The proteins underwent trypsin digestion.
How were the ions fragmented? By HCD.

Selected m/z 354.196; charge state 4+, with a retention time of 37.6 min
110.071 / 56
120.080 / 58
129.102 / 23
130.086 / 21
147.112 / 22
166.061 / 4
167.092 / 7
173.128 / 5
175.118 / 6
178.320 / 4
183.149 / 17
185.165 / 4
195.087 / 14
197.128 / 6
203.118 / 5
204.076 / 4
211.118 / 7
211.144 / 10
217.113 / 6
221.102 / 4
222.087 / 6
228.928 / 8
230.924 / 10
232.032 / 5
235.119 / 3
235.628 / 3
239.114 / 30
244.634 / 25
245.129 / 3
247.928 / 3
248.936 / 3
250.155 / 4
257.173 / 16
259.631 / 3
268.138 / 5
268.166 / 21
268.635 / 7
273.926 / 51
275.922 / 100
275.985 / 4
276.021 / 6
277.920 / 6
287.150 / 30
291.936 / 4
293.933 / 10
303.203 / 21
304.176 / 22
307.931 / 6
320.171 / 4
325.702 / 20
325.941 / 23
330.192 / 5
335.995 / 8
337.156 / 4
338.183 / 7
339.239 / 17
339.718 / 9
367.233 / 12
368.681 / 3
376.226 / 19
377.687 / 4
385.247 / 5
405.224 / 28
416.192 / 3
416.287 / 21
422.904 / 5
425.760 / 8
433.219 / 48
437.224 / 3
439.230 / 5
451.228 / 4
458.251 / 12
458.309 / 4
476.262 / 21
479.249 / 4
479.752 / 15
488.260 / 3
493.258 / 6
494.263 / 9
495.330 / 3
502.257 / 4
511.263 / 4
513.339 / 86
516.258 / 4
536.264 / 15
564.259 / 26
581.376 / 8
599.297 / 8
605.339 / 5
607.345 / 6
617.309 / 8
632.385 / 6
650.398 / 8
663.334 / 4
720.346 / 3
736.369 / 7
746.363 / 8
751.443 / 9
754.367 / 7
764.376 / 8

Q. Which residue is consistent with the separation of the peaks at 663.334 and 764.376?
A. The peaks are 101.042 apart, matching threonine (T) with residue mass 101.048.

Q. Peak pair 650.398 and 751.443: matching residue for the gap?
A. Observed 101.045, residue mass 101.048, matched to threonine (T).

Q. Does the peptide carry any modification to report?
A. Nope.

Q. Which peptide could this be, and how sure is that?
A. {"FREMVTHPLGVK": 0.99}

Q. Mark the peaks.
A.
  110.071 imm H
  120.080 imm F
  129.102 y1-H2O
  130.086 y1-NH3
  147.112 y1
  183.149 int. PL-CO
  211.118 int. TH-CO
  211.144 int. PL
  217.113 b3(2+)
  221.102 int. TH-H2O
  235.119 int. HP
  239.114 int. TH
  257.173 y5(2+)
  268.166 int. PLG
  287.150 b2-NH3
  303.203 y3
  304.176 b2
  320.171 int. VTH-H2O
  325.702 y6(2+)
  338.183 int. VTH
  367.233 int. PLGV
  376.226 y7(2+)
  405.224 a3
  416.192 b3-NH3
  416.287 y4
  422.904 y11(3+)
  425.760 y8(2+)
  433.219 b3
  513.339 y5
  516.258 int. REMV
  536.264 a4
  564.259 b4
  650.398 y6
  663.334 b5
  746.363 b6-H2O
  751.443 y7
  764.376 b6

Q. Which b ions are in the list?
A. b2, b3, b4, b5 and b6.

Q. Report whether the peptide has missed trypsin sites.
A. Total missed: 1 (after R2).